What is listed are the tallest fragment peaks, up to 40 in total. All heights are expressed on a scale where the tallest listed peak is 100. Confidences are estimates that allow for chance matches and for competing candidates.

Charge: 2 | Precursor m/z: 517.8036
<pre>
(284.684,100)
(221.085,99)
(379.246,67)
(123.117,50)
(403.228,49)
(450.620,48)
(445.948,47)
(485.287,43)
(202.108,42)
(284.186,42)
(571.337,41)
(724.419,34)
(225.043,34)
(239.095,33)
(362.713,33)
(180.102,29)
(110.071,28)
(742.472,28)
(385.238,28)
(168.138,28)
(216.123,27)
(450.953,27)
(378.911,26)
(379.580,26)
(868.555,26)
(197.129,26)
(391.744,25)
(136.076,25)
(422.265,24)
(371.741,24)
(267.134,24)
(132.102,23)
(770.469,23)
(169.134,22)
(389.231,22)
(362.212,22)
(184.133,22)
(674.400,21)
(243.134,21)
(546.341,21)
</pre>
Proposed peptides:
#1 VPHVIQTQL - 90%
PTMs: none; Chemical formula: C47H79N13O13; Theoretical neutral mass: 1033.5920 Da; Matched intensity: 12%; Bond coverage: 4 of 8; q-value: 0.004; Taxon: Homo sapiens
Peak identities: 110.071 [imm. H], 132.102 [y1], 169.134 [a2], 197.129 [b2], 243.134 [y2-NH3], 546.341 [b5], 674.400 [b6]

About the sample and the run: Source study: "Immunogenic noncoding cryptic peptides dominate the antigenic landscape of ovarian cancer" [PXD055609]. The sample was prepared from Homo sapiens. Experimental condition: clinical group: metastatic ovarian cancer; extract: HLA class I immunopeptidome. Digestion enzyme: none used. MS2 spectra: HCD, acquired on Orbitrap Eclipse.